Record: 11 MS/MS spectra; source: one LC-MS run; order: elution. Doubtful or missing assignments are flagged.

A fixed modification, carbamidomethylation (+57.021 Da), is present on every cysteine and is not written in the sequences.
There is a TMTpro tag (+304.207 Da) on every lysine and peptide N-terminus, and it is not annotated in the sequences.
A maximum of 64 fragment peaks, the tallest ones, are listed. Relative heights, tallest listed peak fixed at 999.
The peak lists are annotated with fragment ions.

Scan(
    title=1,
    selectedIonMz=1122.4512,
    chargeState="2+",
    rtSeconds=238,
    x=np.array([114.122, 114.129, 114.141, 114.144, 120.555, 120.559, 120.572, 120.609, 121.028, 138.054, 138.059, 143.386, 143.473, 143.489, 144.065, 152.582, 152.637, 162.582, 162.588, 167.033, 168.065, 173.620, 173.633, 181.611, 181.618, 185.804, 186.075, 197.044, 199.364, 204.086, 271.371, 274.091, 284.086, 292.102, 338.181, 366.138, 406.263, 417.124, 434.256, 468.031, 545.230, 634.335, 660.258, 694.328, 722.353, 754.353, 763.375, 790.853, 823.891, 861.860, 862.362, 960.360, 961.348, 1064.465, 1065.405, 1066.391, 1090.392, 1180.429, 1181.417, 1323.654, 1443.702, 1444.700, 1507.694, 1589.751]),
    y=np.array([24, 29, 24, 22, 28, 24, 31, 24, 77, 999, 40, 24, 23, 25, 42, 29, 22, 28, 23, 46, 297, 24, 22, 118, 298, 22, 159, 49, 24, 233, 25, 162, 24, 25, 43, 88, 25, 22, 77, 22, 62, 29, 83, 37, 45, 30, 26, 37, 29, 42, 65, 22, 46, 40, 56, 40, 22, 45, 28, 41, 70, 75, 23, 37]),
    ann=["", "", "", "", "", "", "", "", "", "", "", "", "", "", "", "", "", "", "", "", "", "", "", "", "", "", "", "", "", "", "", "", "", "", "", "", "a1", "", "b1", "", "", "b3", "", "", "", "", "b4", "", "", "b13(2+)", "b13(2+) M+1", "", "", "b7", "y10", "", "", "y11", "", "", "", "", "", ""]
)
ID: EAEEGEDDRDSANGEDDS
Confidence: 90%
Organism: Homo sapiens; Order not shown by the fragments: A2-E3, G5-D7, R9-N13, G14-S18

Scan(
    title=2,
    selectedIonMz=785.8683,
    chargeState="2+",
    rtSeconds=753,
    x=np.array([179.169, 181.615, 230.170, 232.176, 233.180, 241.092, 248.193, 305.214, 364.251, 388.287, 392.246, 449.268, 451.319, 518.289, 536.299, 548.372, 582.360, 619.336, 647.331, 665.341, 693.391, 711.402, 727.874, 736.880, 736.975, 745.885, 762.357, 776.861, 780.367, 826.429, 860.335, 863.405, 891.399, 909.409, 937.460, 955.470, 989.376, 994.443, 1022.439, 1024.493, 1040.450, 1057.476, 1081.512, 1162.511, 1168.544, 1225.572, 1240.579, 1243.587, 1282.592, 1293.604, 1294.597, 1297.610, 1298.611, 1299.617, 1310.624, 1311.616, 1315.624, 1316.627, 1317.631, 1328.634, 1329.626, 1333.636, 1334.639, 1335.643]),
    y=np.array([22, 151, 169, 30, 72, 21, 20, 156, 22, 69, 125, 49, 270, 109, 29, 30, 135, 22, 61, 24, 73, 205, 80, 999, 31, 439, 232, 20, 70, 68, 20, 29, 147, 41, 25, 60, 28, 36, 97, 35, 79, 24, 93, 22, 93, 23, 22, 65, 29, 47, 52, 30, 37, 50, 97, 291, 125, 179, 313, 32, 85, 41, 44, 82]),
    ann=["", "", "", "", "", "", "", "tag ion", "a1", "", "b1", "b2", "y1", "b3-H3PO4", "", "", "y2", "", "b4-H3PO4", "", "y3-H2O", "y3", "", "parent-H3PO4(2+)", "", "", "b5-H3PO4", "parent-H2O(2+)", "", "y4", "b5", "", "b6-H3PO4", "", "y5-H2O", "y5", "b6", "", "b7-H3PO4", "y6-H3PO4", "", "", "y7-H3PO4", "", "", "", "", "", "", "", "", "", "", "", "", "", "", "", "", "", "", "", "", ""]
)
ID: SGS(+79.97)EDEMK
Confidence: 99%
Organism: Homo sapiens; Order not shown by the fragments: none

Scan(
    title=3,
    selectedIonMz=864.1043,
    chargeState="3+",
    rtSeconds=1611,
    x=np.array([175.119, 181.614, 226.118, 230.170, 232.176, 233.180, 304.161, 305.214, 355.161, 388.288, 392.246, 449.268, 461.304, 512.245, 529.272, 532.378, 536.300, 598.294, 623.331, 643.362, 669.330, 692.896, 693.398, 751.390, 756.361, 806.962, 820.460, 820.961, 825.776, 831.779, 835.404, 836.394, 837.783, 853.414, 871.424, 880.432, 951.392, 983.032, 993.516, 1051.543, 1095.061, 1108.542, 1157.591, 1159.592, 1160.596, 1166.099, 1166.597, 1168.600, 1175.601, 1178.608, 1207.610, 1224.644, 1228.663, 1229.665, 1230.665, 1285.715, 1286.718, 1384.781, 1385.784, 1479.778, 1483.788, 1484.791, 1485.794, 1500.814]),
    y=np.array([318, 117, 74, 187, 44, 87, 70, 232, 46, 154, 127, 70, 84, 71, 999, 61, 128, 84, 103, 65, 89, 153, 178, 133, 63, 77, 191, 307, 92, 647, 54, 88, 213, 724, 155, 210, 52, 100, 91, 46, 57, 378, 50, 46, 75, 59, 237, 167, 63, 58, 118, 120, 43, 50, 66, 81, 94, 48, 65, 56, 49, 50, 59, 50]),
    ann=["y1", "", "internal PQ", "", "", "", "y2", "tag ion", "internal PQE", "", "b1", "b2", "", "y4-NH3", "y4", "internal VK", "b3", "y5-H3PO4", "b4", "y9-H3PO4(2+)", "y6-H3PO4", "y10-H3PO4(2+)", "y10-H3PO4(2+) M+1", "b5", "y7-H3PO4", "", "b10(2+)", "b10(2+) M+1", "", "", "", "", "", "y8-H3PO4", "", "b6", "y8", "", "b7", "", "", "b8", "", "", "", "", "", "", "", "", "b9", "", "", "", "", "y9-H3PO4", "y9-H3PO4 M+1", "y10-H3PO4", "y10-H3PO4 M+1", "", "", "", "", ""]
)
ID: SGSSQELDVKPSAS(+79.97)PQER
Confidence: 99%
Organism: Homo sapiens; Order not shown by the fragments: P11-S14, P15-Q16

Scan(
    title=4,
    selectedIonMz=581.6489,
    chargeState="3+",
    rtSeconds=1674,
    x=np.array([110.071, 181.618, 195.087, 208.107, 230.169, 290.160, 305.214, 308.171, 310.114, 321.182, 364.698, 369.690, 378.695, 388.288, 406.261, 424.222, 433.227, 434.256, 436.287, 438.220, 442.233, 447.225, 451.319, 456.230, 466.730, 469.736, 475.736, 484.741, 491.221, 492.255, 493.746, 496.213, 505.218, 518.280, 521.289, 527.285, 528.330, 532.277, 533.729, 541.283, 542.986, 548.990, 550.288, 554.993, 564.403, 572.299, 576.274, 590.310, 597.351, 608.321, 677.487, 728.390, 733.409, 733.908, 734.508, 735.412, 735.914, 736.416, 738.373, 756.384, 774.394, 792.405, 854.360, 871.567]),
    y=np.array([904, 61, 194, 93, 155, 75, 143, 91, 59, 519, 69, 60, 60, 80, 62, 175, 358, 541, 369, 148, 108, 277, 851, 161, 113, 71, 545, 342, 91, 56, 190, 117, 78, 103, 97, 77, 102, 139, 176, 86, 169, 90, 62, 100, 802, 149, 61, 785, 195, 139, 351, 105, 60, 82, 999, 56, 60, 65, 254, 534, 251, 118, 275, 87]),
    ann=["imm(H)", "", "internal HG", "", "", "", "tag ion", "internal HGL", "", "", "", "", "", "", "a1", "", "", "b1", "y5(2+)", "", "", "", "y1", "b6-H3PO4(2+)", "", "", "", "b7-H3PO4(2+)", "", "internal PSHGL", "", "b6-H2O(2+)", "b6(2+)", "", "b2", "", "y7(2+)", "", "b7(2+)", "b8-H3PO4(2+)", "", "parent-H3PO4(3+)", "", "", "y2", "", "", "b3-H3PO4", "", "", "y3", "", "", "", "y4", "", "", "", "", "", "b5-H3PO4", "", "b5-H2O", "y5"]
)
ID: ESS(+79.97)PSHGLLK
Confidence: 95%
Organism: Homo sapiens; Order not shown by the fragments: P4-S5

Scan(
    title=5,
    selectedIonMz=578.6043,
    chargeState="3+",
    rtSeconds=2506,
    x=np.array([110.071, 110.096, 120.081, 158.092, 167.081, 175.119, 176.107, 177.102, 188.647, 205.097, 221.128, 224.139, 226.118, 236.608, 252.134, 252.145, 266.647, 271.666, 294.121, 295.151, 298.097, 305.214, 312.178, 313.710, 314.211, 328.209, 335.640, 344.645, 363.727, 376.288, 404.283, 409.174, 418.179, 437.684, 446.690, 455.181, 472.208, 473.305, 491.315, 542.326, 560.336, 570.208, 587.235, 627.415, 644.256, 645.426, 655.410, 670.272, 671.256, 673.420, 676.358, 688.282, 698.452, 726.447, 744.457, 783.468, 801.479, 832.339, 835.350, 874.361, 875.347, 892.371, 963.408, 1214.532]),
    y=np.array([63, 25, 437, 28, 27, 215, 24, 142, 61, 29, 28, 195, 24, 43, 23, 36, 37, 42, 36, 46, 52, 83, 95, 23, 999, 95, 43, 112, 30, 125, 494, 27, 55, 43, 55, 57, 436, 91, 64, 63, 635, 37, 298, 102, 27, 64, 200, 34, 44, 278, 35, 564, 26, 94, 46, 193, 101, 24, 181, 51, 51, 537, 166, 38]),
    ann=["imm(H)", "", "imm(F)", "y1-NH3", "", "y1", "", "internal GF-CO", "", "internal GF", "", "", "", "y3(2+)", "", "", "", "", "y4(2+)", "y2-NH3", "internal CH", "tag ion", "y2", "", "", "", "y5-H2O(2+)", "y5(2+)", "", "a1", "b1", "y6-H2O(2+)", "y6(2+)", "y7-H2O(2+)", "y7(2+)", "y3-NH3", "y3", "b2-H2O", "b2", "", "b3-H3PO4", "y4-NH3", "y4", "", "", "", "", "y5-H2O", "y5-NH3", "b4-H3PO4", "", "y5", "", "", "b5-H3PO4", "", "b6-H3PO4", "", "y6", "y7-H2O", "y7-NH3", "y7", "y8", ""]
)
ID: VSS(+79.97)LAGFTDCHR
Confidence: 95%
Organism: Homo sapiens; Order not shown by the fragments: S3-L4

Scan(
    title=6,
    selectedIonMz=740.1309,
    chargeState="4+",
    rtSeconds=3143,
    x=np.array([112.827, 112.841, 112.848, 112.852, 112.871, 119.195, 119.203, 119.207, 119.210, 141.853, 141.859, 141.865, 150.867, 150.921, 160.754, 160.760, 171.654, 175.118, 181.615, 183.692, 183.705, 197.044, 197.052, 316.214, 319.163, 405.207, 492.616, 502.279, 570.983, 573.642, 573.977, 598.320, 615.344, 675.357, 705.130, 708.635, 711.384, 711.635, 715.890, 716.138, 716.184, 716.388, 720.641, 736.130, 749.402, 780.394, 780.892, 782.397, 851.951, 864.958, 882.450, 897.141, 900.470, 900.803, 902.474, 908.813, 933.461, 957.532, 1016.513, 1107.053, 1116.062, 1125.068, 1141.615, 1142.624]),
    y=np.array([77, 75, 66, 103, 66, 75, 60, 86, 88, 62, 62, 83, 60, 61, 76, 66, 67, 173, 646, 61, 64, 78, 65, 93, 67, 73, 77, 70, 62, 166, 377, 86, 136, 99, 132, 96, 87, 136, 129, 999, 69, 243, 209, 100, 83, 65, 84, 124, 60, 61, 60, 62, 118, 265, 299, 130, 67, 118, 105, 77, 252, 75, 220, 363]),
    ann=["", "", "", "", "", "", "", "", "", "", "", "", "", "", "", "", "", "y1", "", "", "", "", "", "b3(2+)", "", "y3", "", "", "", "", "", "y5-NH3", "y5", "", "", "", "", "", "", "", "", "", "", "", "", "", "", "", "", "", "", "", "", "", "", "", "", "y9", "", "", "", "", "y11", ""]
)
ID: VARPTSSEVDRFS(+79.97)PSGSVVPLTER
Confidence: 30%
Alternatives: VARPTS(+79.97)SEVDRFSPSGSVVPLTER - 25%; VARPT(+79.97)SSEVDRFSPSGSVVPLTER - 15%; VARPTSS(+79.97)EVDRFSPSGSVVPLTER - 15%
Organism: Homo sapiens

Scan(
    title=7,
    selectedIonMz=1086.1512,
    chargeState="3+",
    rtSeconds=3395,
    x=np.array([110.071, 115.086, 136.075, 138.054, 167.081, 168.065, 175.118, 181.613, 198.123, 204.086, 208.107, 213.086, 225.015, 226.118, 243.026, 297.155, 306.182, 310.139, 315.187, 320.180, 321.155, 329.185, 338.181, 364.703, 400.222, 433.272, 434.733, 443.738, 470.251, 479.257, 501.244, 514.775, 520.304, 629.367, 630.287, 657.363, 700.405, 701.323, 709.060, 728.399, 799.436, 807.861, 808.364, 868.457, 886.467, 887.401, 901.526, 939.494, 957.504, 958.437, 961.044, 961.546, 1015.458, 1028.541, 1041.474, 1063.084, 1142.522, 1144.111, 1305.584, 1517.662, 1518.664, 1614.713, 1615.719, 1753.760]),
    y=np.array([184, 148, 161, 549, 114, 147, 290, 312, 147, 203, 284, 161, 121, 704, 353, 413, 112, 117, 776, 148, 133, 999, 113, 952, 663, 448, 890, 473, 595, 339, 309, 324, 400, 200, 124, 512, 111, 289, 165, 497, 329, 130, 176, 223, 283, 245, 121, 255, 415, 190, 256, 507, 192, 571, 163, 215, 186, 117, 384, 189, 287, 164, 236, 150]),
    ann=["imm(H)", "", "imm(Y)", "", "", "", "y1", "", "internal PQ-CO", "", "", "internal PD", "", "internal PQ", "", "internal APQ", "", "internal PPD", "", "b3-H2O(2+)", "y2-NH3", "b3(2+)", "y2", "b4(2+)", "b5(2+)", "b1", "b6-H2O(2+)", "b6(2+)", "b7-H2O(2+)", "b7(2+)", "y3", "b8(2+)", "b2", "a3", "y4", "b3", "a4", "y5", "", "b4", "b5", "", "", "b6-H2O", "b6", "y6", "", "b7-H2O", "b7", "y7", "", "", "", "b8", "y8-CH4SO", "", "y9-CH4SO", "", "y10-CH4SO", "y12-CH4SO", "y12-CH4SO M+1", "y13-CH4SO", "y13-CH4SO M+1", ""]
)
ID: QSHAASAAPQASS(+79.97)PPDYTM(+15.99)AWAEYYR
Confidence: 55%
Alternatives: QSHAASAAPQAS(+79.97)SPPDYTM(+15.99)AWAEYYR - 20%; QSHAASAAPQASSPPDYT(+79.97)M(+15.99)AWAEYYR - 10%; QSHAASAAPQASSPPDY(+79.97)TM(+15.99)AWAEYYR - 10%
Organism: Homo sapiens

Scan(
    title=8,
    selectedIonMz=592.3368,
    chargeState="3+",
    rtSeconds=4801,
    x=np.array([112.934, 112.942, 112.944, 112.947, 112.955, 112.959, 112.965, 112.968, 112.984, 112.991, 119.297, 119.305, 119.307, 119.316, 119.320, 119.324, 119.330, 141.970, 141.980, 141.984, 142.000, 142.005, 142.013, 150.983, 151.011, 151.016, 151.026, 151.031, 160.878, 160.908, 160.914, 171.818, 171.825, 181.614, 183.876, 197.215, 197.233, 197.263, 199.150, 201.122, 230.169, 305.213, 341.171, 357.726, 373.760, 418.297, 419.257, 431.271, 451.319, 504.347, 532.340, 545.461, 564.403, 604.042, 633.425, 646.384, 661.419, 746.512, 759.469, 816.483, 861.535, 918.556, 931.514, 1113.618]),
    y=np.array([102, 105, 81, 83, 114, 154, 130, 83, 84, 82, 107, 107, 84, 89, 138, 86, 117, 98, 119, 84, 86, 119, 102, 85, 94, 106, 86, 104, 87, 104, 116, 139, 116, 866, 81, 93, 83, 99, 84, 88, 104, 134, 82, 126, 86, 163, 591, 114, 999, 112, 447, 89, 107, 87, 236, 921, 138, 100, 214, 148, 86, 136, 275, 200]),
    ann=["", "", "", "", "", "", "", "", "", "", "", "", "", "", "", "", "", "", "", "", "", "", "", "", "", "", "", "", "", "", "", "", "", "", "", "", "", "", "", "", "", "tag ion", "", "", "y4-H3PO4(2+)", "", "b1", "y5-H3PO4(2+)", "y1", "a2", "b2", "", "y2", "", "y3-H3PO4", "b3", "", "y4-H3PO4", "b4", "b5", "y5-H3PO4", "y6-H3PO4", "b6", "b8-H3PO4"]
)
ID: NINIGDIS(+79.97)IK
Confidence: 99%
Organism: Homo sapiens; Order not shown by the fragments: I7-S8

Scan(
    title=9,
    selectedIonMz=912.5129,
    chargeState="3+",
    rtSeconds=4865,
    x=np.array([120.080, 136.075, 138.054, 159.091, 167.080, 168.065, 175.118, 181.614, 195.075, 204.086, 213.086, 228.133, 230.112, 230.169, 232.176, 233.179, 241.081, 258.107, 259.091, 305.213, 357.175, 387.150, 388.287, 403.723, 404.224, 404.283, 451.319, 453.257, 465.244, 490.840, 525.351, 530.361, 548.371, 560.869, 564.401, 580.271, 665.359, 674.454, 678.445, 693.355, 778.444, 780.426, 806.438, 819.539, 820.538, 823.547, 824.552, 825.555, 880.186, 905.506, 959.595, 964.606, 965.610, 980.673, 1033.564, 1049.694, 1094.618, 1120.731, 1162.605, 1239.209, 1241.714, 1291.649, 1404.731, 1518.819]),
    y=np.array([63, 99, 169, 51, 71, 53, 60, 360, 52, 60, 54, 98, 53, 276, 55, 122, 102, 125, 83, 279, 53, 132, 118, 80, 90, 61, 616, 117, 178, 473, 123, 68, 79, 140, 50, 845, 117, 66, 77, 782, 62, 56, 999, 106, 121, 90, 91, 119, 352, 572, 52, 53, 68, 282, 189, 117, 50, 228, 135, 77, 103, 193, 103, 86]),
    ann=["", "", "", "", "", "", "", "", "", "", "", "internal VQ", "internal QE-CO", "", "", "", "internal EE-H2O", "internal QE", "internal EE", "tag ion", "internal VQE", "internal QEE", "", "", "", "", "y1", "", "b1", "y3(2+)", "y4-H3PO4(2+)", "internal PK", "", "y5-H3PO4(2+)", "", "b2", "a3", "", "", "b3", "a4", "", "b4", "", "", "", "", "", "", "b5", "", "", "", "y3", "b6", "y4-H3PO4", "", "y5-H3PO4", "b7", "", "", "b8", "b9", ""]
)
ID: CDILVQEELLAS(+79.97)PKK
Confidence: 99%
Organism: Homo sapiens; Order not shown by the fragments: L10-S12, P13-K14

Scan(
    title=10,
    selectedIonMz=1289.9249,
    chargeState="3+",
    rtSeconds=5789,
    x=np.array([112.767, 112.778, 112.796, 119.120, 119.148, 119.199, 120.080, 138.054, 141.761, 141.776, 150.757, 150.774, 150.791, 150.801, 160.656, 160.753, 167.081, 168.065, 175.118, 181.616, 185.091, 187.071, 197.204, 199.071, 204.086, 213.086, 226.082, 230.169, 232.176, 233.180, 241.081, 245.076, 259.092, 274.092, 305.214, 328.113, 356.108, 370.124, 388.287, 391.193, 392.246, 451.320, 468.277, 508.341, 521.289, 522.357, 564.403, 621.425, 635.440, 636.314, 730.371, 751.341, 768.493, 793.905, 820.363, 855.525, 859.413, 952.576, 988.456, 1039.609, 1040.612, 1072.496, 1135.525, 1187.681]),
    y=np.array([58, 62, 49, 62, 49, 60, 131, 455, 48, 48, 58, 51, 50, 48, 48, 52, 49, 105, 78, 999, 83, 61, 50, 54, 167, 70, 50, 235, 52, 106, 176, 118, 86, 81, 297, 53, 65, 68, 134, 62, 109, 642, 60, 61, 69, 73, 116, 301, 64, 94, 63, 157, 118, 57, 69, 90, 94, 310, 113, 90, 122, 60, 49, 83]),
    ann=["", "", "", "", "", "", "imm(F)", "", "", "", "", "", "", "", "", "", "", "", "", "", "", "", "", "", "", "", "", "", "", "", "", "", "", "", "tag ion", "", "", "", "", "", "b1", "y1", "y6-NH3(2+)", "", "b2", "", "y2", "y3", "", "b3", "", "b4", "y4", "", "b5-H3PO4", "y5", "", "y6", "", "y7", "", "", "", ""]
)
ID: SEDDS(+79.97)AKFDS(+79.97)NEEDSASVFSPSFGLK
Confidence: 25%
Alternatives: SEDDS(+79.97)AKFDSNEEDSAS(+79.97)VFSPSFGLK - 20%; SEDDS(+79.97)AKFDSNEEDS(+79.97)ASVFSPSFGLK - 15%; SEDDSAKFDS(+79.97)NEEDSAS(+79.97)VFSPSFGLK - 5%

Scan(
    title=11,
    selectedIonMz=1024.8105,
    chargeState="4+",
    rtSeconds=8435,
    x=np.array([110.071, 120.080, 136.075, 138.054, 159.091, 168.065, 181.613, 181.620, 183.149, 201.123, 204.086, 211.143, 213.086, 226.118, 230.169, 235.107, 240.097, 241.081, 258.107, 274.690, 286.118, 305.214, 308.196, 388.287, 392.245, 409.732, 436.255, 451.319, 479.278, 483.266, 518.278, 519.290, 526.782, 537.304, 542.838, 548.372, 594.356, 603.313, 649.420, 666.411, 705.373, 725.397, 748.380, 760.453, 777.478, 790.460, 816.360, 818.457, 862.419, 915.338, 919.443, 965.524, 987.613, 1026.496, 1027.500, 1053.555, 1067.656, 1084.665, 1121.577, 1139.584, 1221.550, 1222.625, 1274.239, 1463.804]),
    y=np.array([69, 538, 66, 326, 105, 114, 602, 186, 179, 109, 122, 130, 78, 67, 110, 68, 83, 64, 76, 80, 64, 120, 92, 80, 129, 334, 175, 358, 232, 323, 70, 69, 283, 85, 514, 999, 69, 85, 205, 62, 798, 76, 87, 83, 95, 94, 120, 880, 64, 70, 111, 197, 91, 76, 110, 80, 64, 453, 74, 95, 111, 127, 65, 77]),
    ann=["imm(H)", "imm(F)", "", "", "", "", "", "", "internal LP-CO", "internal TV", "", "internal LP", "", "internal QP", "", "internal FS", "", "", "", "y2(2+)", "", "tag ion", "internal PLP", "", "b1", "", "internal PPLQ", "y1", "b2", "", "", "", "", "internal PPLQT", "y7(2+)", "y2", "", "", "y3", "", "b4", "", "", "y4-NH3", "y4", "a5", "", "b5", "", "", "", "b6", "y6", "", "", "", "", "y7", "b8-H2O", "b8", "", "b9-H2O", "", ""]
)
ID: SSPELFSSTVLPLPADS(+79.97)PTHQPLLLPPLQTPK
Confidence: 60%
Alternatives: SSPELFSST(+79.97)VLPLPADSPTHQPLLLPPLQTPK - 15%; SSPELFSSTVLPLPADSPT(+79.97)HQPLLLPPLQTPK - 5%; SSPELFSS(+79.97)TVLPLPADSPTHQPLLLPPLQTPK - 5%
Organism: Homo sapiens

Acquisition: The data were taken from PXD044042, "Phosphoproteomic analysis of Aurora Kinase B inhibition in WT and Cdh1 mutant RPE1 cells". The sample was sourced from Homo sapiens. Recorded for this sample: strain: RPE1; material: cells; tmt mix: wild type and Cdh1 mutant, barasertib and untreated. Enzyme: trypsin. Acquisition: HCD on Orbitrap Eclipse.